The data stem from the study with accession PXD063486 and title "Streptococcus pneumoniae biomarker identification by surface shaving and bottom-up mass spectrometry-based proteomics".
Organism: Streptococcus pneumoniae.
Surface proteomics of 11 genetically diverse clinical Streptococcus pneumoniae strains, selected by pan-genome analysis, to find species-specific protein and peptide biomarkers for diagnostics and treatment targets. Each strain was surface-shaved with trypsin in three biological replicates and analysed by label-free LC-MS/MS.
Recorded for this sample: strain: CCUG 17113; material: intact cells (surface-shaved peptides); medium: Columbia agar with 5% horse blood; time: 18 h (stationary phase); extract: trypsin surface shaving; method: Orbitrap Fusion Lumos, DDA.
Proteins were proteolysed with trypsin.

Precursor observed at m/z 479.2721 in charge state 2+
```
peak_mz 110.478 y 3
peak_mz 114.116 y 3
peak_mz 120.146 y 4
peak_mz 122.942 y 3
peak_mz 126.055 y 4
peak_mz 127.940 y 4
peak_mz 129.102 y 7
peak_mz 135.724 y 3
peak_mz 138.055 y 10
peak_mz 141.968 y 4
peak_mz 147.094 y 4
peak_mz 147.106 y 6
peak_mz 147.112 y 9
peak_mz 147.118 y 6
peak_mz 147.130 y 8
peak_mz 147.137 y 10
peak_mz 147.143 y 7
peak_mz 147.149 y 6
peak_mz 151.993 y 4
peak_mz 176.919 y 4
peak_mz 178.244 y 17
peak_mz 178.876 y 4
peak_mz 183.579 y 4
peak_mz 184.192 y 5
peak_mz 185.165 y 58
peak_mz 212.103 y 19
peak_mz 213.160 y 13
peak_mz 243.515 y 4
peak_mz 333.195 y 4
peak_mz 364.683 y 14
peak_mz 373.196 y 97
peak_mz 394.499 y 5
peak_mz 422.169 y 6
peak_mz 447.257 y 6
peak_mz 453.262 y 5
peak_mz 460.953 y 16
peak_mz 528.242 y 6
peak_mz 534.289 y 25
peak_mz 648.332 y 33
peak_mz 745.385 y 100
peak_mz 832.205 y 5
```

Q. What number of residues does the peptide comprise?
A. 10 residues in total.

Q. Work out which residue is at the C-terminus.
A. Lysine, i.e. K.

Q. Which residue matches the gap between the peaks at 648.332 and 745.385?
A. The peaks are 97.053 apart, matching proline (P) with residue mass 97.053.

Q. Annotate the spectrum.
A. y1 +K 147.112, y5 447.257, y6 +S 534.289, y7 +N 648.332, y8 +P 745.385, y8 2+ 373.196, b2 +IV 213.160, y1-H2O 129.102, y8-NH3 2+ 364.683, a2 185.165, internal-PN 212.103, internal-PNSTGA 528.242

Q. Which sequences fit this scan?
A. {"IVPNSTGAAK": "confident, 99%"}

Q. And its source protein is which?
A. Glyceraldehyde-3-phosphate dehydrogenase (gapA, A0A098YV55), residues 206 to 215; it is shared, with other genes numbering 2.

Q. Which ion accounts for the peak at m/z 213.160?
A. At m/z 213.160: b2, corresponding to the first 2 residues (IV), charge 1+.